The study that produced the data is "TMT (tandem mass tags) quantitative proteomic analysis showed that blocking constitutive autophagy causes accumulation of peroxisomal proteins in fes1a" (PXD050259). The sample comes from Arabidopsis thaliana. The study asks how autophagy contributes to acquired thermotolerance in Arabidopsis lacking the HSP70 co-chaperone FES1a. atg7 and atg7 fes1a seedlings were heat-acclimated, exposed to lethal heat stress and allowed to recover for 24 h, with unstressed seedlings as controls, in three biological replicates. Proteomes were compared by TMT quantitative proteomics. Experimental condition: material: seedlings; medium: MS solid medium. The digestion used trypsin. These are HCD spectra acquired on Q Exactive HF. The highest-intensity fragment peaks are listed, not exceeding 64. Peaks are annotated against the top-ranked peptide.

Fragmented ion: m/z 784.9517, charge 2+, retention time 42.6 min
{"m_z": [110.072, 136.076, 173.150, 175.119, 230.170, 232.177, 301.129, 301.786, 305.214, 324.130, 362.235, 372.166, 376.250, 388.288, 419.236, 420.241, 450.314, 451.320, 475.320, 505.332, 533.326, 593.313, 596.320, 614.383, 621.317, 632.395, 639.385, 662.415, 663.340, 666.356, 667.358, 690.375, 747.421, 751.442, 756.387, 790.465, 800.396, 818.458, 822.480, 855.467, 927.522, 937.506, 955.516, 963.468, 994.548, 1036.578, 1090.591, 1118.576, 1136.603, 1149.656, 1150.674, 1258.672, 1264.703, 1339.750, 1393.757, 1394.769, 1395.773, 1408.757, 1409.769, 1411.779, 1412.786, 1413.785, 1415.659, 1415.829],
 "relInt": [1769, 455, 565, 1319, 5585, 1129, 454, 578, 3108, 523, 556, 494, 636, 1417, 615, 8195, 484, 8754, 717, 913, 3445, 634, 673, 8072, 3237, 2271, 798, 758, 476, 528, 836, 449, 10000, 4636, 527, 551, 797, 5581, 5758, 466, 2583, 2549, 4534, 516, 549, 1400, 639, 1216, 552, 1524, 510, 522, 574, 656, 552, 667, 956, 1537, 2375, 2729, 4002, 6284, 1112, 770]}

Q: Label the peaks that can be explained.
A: [(451.320, "y1"), (614.383, "y2"), (751.442, "y3"), (822.480, "y4"), (937.506, "y5"), (1036.578, "y6"), (1149.656, "y7"), (420.241, "b1"), (533.326, "b2"), (632.395, "b3"), (747.421, "b4"), (818.458, "b5"), (955.516, "b6"), (1118.576, "b7"), (505.332, "a2"), (790.465, "a5"), (927.522, "a6"), (1090.591, "a7"), (301.129, "internal HY"), (324.130, "internal DAH"), (372.166, "internal AHY"), (110.072, "imm H"), (136.076, "imm Y"), (305.214, "whole tag")]

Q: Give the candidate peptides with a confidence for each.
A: {"[+304.2071]-DIVDAHYK[+304.2071]": "99%"}

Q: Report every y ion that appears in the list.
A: y1, y2, y3, y4, y5, y6 and y7.

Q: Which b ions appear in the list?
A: b1, b2, b3, b4, b5, b6 and b7.

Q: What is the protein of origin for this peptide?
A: Glutamine synthetase cytosolic isozyme 1-2 (GLN1-2, Q8LCE1), residues 170 to 177 (shared; other genes: 8).

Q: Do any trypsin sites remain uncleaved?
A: No site was missed.